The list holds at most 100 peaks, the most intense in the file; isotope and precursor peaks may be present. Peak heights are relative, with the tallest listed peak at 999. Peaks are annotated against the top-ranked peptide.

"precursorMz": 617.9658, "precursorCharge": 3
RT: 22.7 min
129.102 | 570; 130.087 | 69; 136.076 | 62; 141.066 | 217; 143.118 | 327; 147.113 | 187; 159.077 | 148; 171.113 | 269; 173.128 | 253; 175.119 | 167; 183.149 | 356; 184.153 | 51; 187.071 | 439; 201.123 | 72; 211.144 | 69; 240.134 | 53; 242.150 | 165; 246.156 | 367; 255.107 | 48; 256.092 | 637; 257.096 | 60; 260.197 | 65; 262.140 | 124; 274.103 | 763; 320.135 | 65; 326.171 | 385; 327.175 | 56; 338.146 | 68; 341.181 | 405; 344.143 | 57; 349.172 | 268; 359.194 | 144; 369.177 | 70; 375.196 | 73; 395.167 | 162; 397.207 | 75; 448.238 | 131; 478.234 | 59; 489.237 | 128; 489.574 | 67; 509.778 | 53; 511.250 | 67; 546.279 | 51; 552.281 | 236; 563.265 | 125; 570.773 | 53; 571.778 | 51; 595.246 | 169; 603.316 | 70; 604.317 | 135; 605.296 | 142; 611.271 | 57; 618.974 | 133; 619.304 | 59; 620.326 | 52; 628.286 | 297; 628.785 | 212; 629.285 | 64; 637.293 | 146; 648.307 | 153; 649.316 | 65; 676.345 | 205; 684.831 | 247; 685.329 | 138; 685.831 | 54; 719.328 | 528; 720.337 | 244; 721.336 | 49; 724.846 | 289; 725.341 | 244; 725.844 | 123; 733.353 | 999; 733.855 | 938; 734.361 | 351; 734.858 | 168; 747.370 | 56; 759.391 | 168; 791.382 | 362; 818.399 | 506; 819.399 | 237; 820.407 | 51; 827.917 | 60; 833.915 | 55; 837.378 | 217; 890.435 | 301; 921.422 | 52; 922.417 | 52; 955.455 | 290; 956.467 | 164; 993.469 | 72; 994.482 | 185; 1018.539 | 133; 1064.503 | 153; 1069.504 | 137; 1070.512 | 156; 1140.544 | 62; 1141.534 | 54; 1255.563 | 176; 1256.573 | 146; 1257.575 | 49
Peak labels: 175.119 = y1 +R; 246.156 = y2 +A; 375.196 = y3 +E; 605.296 = y5 +TE; 719.328 = y6 +N; 818.399 = y7 +V; 955.455 = y8 +H; 478.234 = y8++; 1069.504 = y9 +N; 1140.544 = y10 +A; 570.773 = y10++; 1255.563 = y11 +D; 628.286 = y11++; 684.831 = y12++ +L; 733.353 = y13++ +P; 187.071 = b2 +AD; 274.103 = b3 +S; 724.846 = y13-NH3++; 256.092 = b3-H2O; 369.177 = b4-H2O; 159.077 = a2; 173.128 = int(SL-CO); 183.149 = int(LP-CO); 201.123 = int(SL); 211.144 = int(LP); 326.171 = int(PLD); 397.207 = int(PLDA); 511.250 = int(PLDAN); 648.307 = int(PLDANH); 184.153 = int(LP-CO) isotope; 257.096 = b3-H2O isotope; 327.175 = int(PLD) isotope; 628.785 = y11++ isotope; 629.285 = y11++ 2nd isotope; 649.316 = int(PLDANH) isotope; 685.329 = y12++ isotope; 685.831 = y12++ 2nd isotope; 720.337 = y6 isotope; 721.336 = y6 2nd isotope; 725.341 = y13-NH3++ isotope; 725.844 = y13-NH3++ 2nd isotope; 733.855 = y13++ isotope; 734.361 = y13++ 2nd isotope; 734.858 = y13++ 3rd isotope; 819.399 = y7 isotope; 820.407 = y7 2nd isotope; 1070.512 = y9 isotope; 1256.573 = y11 isotope; 1257.575 = y11 2nd isotope
Candidates, best first: {"ADSLPLDANHVNTEEAR": "99%"}
Modified residues: none
Chemical formula: C76H122N24O30
Calculated mass: 1850.8759 Da
Precursor error: -0.2 ppm
Explained intensity: 61%
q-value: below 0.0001
Precursor neutral mass: 1850.876 Da
Residues the ladder does not order: A1-D2, T13-E14

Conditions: Species: Salmonella enterica subsp. enterica serovar Cerro. Recorded for this sample: strain: Cerro 87; material: cell lysate pull-down; medium: LB; treatment: PT-modified DNA probe B12 pull-down. Enzyme used for proteolysis: trypsin. Spectra were acquired on Q Exactive.